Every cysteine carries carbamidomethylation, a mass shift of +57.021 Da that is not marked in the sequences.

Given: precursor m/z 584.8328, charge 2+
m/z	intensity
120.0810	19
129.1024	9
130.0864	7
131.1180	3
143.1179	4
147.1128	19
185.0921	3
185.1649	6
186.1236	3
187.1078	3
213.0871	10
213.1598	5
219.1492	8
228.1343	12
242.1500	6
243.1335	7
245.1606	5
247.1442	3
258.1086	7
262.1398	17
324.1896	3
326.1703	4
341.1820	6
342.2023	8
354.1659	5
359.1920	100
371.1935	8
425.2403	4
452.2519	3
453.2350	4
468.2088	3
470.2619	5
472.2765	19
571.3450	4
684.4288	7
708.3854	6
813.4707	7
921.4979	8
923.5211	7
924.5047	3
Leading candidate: QVADAVIPIDK
Match confidence: strong, 90%
Competing matches: QVADAVIIPDK, very weak, 10%
The order of two neighbouring residues is in doubt.
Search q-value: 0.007 | Protein match: Uncharacterized protein C19orf47 (LOC113496672, A0A7E5VU20) | Residues: 206-216 | Species: Trichoplusia ni
Assignments (top candidate):
147.11 y1
472.28 y4
262.14 y2
228.13 b2
129.10 y1-18
130.09 y1-17
258.11 internal-ADA
923.52 y9-18
684.43 y6
326.17 internal-PID
468.21 b5-17
924.50 y9-17

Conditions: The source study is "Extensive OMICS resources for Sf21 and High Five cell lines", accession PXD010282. The study's record names Spodoptera frugiperda and Trichoplusia ni. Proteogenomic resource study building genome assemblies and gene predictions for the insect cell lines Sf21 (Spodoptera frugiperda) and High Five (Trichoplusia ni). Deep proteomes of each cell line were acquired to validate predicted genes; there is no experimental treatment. Conditions of this sample: strain: Sf21; material: cells; extract: tryptic peptides, high pH reversed-phase prefractionated; method: MaxQuant Andromeda peak list, HCD FTMS. The digest was prepared with trypsin. The software merged each recognised isotope cluster into one peak at charge 1.